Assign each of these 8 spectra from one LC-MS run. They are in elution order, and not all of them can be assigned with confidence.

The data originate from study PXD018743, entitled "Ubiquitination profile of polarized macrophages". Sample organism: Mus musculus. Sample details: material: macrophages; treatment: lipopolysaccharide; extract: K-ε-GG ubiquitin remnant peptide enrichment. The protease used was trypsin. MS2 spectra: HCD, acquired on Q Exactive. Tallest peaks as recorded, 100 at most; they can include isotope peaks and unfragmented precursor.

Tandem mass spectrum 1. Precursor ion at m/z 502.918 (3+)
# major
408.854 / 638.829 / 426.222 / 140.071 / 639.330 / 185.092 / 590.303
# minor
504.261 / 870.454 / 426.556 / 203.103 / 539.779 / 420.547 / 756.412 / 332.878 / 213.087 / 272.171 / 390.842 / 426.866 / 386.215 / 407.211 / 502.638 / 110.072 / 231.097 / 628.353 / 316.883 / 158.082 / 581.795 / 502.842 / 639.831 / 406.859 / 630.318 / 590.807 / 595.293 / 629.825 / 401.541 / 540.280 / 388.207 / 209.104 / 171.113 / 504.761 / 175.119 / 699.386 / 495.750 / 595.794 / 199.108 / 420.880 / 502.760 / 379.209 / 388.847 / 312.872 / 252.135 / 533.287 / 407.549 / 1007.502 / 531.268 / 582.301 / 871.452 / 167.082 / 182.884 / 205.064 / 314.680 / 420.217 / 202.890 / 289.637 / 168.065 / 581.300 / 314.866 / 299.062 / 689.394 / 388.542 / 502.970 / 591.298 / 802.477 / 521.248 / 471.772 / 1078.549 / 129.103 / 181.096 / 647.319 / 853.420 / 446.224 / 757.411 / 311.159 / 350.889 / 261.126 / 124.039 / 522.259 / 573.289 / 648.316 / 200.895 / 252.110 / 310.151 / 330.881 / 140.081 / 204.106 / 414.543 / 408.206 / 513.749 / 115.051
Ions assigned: none
Possible identities: unassigned
Measured neutral mass: 1505.732 Da

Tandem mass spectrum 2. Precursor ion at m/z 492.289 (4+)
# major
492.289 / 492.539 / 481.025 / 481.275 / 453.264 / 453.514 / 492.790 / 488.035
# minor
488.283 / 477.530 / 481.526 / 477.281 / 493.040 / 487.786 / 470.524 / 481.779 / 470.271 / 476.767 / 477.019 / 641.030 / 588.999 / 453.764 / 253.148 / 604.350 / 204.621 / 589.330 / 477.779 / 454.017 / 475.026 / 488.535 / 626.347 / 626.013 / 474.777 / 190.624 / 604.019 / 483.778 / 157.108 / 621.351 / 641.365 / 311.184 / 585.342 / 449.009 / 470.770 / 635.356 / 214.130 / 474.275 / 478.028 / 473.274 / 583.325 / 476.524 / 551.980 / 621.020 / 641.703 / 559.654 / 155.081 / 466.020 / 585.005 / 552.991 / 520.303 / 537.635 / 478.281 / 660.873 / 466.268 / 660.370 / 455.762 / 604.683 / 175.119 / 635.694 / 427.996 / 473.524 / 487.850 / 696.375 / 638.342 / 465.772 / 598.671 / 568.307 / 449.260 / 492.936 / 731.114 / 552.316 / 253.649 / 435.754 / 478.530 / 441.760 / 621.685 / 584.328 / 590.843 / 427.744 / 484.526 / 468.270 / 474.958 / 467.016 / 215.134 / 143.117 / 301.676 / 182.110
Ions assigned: none
Possible identities: unassigned
Measured neutral mass: 1965.127 Da

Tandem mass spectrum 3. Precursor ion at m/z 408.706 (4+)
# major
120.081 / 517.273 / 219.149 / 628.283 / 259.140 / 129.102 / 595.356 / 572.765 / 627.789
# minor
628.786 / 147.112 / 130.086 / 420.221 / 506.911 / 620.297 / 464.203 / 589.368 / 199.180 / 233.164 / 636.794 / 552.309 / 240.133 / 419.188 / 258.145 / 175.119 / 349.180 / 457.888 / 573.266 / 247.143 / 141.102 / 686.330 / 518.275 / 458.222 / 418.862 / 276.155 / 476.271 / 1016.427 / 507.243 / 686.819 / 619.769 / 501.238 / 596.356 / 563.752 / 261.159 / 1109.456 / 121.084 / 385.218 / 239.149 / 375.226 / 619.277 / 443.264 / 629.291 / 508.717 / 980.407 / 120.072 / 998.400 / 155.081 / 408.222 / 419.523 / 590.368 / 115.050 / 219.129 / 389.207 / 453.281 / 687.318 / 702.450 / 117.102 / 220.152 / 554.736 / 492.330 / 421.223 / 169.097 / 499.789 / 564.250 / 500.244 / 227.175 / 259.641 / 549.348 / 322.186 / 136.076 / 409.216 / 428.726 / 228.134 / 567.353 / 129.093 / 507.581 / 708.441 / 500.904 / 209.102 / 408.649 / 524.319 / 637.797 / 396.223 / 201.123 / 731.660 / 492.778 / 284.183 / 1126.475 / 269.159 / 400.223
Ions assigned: none
Possible identities: unidentified
Measured neutral mass: 1630.795 Da

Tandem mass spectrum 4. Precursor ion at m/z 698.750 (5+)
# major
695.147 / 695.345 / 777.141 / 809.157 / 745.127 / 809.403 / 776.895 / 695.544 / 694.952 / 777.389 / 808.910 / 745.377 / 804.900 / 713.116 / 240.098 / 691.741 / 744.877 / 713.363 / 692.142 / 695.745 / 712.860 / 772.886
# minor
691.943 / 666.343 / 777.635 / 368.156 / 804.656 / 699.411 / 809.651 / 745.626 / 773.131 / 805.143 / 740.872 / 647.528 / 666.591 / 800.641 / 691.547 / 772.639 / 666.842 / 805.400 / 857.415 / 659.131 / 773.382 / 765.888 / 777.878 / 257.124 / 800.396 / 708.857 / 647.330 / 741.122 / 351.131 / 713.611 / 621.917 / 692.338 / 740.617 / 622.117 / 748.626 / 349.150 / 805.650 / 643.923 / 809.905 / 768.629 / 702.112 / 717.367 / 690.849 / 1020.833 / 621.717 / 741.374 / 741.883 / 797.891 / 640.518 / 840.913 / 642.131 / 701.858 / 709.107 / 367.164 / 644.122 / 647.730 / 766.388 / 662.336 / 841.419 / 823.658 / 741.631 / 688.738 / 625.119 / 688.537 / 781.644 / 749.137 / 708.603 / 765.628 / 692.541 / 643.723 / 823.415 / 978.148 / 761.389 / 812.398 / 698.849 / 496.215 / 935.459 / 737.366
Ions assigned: none
Possible identities: not identified
Measured neutral mass: 3488.714 Da

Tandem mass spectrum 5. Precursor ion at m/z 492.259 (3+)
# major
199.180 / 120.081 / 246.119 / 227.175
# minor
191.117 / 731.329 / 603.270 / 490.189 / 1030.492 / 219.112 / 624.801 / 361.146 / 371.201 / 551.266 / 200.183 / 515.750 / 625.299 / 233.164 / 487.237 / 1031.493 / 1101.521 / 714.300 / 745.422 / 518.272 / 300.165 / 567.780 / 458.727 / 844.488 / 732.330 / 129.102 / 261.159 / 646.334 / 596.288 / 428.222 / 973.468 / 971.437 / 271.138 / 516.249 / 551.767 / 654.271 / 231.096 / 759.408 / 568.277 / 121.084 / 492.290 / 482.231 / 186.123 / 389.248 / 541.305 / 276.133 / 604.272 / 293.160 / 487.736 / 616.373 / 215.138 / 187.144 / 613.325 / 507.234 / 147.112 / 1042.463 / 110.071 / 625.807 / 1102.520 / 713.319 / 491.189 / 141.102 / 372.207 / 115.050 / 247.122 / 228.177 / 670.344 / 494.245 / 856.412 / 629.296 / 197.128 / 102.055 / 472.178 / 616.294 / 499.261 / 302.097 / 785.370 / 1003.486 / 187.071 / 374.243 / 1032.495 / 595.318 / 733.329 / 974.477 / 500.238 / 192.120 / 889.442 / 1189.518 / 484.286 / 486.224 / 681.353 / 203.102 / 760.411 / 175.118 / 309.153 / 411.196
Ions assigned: none
Possible identities: unidentified
Measured neutral mass: 1473.755 Da

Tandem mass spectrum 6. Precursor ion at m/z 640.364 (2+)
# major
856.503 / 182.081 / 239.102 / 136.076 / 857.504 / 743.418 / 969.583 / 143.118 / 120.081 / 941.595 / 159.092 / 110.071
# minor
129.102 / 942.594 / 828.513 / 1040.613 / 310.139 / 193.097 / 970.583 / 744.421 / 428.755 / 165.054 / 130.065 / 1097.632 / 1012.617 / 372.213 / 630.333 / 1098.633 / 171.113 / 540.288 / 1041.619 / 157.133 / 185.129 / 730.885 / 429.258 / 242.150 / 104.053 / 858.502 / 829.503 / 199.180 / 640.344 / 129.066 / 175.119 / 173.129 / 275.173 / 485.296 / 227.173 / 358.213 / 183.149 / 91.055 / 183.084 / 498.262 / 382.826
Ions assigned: none
Possible identities: unidentified
Measured neutral mass: 1278.713 Da

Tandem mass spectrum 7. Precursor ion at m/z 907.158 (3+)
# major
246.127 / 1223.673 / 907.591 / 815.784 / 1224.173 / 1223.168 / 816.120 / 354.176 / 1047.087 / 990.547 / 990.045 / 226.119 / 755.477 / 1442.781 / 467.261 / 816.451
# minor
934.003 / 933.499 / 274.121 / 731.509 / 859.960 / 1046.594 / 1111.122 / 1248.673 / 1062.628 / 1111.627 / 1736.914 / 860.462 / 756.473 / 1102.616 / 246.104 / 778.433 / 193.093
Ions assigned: none
Possible identities: no reliable match
Measured neutral mass: 2718.452 Da

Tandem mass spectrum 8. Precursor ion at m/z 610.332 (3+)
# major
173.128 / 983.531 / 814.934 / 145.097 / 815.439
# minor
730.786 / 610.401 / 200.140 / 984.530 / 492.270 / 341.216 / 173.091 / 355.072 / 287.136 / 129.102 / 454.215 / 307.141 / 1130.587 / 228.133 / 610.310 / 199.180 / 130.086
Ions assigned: none
Possible identities: unassigned
Measured neutral mass: 1827.974 Da